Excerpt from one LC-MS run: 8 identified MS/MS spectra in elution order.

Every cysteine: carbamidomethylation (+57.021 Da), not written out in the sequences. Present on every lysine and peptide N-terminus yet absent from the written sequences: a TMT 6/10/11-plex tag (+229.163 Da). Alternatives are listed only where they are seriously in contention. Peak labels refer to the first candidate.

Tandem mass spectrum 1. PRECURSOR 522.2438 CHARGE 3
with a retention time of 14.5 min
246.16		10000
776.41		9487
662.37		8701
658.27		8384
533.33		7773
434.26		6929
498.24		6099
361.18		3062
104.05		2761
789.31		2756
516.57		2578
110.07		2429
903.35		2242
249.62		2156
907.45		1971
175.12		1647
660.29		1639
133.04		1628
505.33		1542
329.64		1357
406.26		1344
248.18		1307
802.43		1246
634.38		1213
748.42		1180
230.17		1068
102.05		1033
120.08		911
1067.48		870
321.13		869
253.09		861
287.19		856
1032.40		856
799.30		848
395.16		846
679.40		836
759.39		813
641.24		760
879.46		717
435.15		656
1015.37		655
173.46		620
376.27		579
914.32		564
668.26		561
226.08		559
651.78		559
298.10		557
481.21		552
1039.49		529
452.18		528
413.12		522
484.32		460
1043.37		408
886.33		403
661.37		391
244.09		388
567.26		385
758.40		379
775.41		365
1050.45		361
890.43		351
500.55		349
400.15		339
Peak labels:
102.05	immonium E
104.05	immonium M
110.07	immonium H
120.08	immonium F
133.04	immonium C(cam)
175.12	y1
226.08	internal-EN-H2O
230.17	intact tag
244.09	internal-EN
246.16	y2
249.62	y4^2
253.09	internal-HD
287.19	b1
298.10	internal-CH
321.13	y5-NH3^2
329.64	y5^2
361.18	y3
395.16	y6^2
406.26	a2
413.12	internal-CHD
434.26	b2
452.18	y7^2
481.21	y4-NH3
498.24	y4
505.33	a3
516.57	parent-NH3^3
533.33	b3
634.38	a4
641.24	y5-NH3
651.78	b9-NH3^2
658.27	y5
660.29	b9^2
662.37	b4
748.42	a5
758.40	b5-H2O
759.39	b5-NH3
776.41	b5
789.31	y6
879.46	a6
886.33	y7-NH3
890.43	b6-NH3
903.35	y7
907.45	b6
1015.37	y8-NH3
1032.40	y8
1039.49	a7
1050.45	b7-NH3
1067.48	b7
Best candidate: GFVENMCHDAR (0.99)
Source protein: NAD-specific glutamate dehydrogenase (CTHT_0027020, G0S6V6); Observed mass: 1563.710 Da; Residues whose order the peaks leave open: none

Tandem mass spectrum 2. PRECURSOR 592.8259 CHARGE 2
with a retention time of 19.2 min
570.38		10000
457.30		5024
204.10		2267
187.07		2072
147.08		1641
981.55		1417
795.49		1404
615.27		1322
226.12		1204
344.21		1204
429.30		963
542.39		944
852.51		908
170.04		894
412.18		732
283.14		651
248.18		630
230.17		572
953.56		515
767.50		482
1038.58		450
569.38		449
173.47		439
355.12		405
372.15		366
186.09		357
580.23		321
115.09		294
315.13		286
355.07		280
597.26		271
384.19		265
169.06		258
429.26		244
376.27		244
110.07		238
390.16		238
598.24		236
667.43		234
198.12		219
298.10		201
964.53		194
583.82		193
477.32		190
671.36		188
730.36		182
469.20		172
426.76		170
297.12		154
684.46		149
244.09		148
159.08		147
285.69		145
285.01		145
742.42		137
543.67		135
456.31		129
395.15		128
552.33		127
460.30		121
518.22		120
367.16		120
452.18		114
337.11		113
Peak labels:
147.08	y1
186.09	y2-H2O
187.07	y2-NH3
198.12	internal-PQ-CO
204.10	y2
226.12	internal-PQ
230.17	intact tag
244.09	internal-GEG
283.14	internal-PQG
315.13	y3-H2O
344.21	b1
372.15	y4-H2O
390.16	y4
412.18	internal-PQGE
429.30	a2
457.30	b2
469.20	internal-PQGEG
518.22	y5
542.39	a3
570.38	b3
583.82	parent-H2O^2
597.26	y6-H2O
598.24	y6-NH3
615.27	y6
667.43	b4
767.50	a5
795.49	b5
852.51	b6
953.56	a7
964.53	b7-NH3
981.55	b7
1038.58	b8
Best candidate: NLLPQGEGQ (0.99)
Source protein: Putative sequence-specific DNA binding protein (CTHT_0052830, G0SDS6); Observed mass: 1183.637 Da; Residues whose order the peaks leave open: none

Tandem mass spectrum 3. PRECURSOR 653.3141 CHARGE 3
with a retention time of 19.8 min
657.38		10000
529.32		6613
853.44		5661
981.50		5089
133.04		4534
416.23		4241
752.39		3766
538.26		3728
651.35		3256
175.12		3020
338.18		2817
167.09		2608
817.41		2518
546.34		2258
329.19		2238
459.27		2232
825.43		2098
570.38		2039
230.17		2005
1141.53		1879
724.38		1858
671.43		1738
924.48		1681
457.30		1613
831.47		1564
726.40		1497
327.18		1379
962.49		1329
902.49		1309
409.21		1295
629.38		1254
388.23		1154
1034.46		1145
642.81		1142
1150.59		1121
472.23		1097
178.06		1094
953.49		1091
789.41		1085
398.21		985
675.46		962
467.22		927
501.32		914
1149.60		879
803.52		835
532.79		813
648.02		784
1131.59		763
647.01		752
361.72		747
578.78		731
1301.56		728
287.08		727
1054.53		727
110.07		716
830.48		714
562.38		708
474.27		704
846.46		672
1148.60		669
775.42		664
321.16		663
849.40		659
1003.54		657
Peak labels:
133.04	immonium C(cam)
175.12	y1
230.17	intact tag
321.16	y2-NH3
338.18	y2
416.23	b2
467.22	y3
501.32	a3
529.32	b3
538.26	y4
629.38	a4
651.35	y5
657.38	b4
752.39	y6
789.41	a5
817.41	b5
853.44	y7
924.48	y8
981.50	y9
1034.46	b7
1141.53	y10
1301.56	y11
Best candidate: GELQCCGATTLAEYR (0.99)
Source protein: Putative heat shock protein (CTHT_0058070, G0SCQ6); Observed mass: 1956.920 Da; Residues whose order the peaks leave open: G1-E2

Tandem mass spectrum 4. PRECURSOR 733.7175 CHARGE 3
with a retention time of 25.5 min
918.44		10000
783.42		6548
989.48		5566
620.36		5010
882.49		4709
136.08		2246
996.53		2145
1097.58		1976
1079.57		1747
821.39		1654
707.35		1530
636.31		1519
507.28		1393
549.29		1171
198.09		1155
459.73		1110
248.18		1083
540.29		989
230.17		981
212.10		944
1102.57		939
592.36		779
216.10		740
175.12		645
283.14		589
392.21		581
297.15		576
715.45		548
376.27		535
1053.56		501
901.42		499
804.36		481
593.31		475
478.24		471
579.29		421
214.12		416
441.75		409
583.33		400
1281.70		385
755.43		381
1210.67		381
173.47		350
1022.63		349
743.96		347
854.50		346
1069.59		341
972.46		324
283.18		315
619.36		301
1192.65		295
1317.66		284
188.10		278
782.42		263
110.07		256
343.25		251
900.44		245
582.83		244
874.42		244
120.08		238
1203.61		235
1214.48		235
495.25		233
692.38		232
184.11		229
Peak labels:
136.08	immonium Y
175.12	y1
184.11	internal-PN-CO
188.10	internal-NT-CO
198.09	internal-NT-H2O
212.10	internal-PN
214.12	internal-VN
216.10	internal-NT
230.17	intact tag
283.14	internal-APN
459.73	y9^2
478.24	y4
495.25	y10^2
507.28	b2
579.29	y5
592.36	a3
620.36	b3
636.31	y6
707.35	y7
755.43	a4
783.42	b4
804.36	y8-NH3
821.39	y8
854.50	a5
882.49	b5
900.44	y9-H2O
901.42	y9-NH3
918.44	y9
972.46	y10-NH3
989.48	y10
996.53	b6
1069.59	a7
1079.57	b7-H2O
1097.58	b7
1102.57	y11
1192.65	b8-H2O
1203.61	y12
1210.67	b8
1281.70	b9
1317.66	y13
Best candidate: YNIYVNTIAPNAGTAMTR (0.99)
Source protein: Peroxisomal hydratase-dehydrogenase-epimerase (CTHT_0039010, G0S3V4); Observed mass: 2198.131 Da; Residues whose order the peaks leave open: Y1-N2, A15-T17

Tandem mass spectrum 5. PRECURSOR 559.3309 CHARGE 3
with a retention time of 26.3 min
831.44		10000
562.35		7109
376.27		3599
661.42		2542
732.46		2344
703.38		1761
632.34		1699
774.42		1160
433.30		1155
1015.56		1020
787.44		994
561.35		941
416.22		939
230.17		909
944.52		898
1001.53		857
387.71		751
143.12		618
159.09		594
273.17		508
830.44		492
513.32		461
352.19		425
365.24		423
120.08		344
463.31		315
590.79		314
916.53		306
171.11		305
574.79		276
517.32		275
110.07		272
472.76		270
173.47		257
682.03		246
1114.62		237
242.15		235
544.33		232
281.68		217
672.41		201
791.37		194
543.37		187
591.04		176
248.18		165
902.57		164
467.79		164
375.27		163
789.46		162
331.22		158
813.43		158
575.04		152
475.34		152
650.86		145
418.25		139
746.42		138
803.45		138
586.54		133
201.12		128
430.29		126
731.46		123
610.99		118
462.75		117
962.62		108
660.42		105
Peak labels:
143.12	internal-GI-CO
159.09	immonium W
171.11	internal-GI
230.17	intact tag
242.15	internal-AGI
273.17	y2-NH3^2
281.68	y2^2
331.22	b1
376.27	y1
418.25	b2
517.32	b3
562.35	y2
632.34	b4
661.42	y3
703.38	b5
732.46	y4
746.42	a6
774.42	b6
803.45	a7
813.43	b7-H2O
831.44	b7
902.57	y6
916.53	a8
944.52	b8
1015.56	b9
1114.62	b10
Best candidate: TSVDAAGIAVWK (0.99)
Source protein: 3-hydroxyisobutyryl-CoA hydrolase (CTHT_0061360, G0SFA5); Observed mass: 1674.971 Da; Residues whose order the peaks leave open: none

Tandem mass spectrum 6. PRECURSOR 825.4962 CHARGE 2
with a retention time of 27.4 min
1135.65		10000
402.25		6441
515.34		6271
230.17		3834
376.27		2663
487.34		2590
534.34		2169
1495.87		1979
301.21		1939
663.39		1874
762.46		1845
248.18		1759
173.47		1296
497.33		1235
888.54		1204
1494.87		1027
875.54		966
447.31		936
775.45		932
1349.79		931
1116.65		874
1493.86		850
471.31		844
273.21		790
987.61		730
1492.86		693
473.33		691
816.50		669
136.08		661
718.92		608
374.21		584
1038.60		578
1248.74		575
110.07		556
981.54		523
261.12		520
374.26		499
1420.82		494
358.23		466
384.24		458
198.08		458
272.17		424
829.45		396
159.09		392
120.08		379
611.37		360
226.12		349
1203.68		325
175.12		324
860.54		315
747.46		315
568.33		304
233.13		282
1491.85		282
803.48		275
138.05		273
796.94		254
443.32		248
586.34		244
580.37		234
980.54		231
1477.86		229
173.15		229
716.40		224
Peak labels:
136.08	immonium Y
230.17	intact tag
233.13	internal-PY-CO
261.12	internal-PY
273.21	a1
301.21	b1
374.21	internal-IPY
374.26	a2
376.27	y1
384.24	b2-H2O
402.25	b2
447.31	y2
487.34	a3
497.33	b3-H2O
515.34	b3
534.34	y3
568.33	y8^2
663.39	y4
747.46	a5
762.46	y5
775.45	b5
860.54	a6
875.54	y6
888.54	b6
987.61	b7
1038.60	y7
1116.65	b8
1135.65	y8
1203.68	b9
1248.74	y9
1349.79	y10
Best candidate: ATIPYLVESAK (0.99)
Source protein: 2,4-dienoyl-CoA reductase [(3E)-enoyl-CoA-producing] (CTHT_0030520, G0S3T0); Observed mass: 1648.978 Da; Residues whose order the peaks leave open: none

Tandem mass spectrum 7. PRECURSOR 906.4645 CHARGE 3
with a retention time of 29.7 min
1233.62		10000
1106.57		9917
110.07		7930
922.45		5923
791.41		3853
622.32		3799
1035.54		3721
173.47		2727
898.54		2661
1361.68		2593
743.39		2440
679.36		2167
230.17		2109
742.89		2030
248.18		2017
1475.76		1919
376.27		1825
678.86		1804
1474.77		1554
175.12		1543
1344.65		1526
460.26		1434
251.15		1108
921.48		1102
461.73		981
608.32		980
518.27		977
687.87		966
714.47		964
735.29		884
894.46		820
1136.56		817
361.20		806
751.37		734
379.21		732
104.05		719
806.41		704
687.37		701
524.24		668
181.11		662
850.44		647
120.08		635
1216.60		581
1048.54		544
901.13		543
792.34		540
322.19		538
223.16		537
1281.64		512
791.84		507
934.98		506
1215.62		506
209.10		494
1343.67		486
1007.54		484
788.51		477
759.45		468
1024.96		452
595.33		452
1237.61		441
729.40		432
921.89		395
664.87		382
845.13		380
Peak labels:
104.05	immonium M
110.07	immonium H
120.08	immonium F
175.12	y1
181.11	internal-AH-CO
209.10	internal-AH
223.16	internal-HL-CO
230.17	intact tag
251.15	internal-HL
322.19	internal-LAH
379.21	internal-HLQ
460.26	b2
524.24	y4
595.33	a3
622.32	b9^2
678.86	b10^2
679.36	b10^2 M+1
742.89	b11^2
743.39	b11^2 M+1
751.37	y6
791.41	b5
806.41	y14^2
850.44	y7
894.46	a6
921.48	y8
922.45	b6
1007.54	a7
1035.54	b7
1106.57	b8
1136.56	y10
1215.62	y11-H2O
1216.60	y11-NH3
1233.62	y11
1343.67	y12-H2O
1344.65	y12-NH3
1361.68	y12
1474.77	y13
1475.76	y13 M+1
Best candidate: TEYPAMLAHLQPSQAVQVFSDR (0.99)
Source protein: Putative suppressor of profilin protein (CTHT_0036620, G0S7K3); Observed mass: 2716.372 Da; Residues whose order the peaks leave open: T1-E2, Y3-A5, S13-Q14, Q17-V18, F19-D21

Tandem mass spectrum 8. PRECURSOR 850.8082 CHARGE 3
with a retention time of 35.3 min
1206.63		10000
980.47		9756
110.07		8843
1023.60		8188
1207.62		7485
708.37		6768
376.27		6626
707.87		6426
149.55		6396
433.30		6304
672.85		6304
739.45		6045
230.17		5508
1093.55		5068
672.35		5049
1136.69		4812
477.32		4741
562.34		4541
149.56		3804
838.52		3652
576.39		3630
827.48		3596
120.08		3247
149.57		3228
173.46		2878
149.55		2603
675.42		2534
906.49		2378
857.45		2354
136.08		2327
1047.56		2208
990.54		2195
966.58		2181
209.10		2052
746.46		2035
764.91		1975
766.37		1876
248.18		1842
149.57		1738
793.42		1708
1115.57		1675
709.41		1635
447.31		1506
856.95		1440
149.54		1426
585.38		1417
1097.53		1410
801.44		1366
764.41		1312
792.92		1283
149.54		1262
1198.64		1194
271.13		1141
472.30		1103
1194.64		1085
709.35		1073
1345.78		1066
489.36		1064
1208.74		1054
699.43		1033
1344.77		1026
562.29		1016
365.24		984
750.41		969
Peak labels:
110.07	immonium H
120.08	immonium F
136.08	immonium Y
209.10	internal-HA
230.17	intact tag
376.27	y1
477.32	y2
562.29	b3
576.39	y3
672.35	b10^2
672.85	b10^2 M+1
707.87	b11^2
708.37	b11^2 M+1
709.35	b4
739.45	y4
764.41	b12^2
764.91	b12^2 M+1
766.37	b5
792.92	b13^2
793.42	b13^2 M+1
838.52	y5
856.95	b14^2
857.45	b14^2 M+1
906.49	b15^2
966.58	y6
980.47	b7
1023.60	y7
1093.55	b8
1136.69	y8
1206.63	b9
1344.77	y10
1345.78	y10 M+1
Best candidate: MNSFGVDILHAIGQVYVTK (0.99)
Source protein: J domain-containing protein (CTHT_0047810, G0SAU4); Observed mass: 2549.403 Da; Residues whose order the peaks leave open: M1-S3, V6-D7

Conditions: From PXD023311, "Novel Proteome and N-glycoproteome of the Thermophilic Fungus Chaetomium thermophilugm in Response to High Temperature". Sample origin: Thermochaetoides thermophila. Recorded for this sample: strain: CGMCC 3.17990; material: mycelium; medium: CCM medium; time: 3 days growth; temperature: 30, 50 and 55 °C mixed in one TMT set; fraction: 13. Protease used: trypsin. Fragmentation: HCD; instrument: Q Exactive Plus.